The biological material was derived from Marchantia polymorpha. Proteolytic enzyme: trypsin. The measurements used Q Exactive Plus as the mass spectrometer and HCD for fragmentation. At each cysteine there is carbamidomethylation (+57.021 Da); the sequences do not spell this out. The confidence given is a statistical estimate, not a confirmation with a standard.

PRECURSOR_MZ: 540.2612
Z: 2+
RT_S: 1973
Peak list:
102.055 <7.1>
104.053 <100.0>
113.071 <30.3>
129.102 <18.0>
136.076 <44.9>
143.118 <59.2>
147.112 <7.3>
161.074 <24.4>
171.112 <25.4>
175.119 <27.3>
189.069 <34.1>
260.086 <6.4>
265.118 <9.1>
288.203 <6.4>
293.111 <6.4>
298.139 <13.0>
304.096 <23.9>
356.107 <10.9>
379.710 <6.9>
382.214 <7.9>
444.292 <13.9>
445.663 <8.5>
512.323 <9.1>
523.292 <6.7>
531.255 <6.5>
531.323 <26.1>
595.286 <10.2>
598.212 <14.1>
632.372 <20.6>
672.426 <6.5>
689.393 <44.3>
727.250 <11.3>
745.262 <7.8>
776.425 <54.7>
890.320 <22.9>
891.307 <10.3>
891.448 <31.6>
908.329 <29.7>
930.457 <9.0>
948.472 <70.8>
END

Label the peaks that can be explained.
M immonium	104.05
a2	161.07
y1	175.12
b2	189.07
internal GDS	260.09
y2	288.20
b3	304.10
y8-H2O++	379.71
y4	444.29
precursor-H2O++	531.26
y5	531.32
y6	632.37
y7	689.39
y8	776.43
y9	891.45
y10-H2O	930.46
y10	948.47

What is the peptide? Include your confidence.
MGDSGTSGVLR
Confidence: 99%
Runners-up: none

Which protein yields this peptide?
Uncharacterized protein (AXG93_2139s1310, A0A176WK98), residues 45 to 55; it is shared, with other genes numbering 1.

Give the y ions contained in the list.
y1, y2, y4, y5, y6, y7, y8, y9 and y10.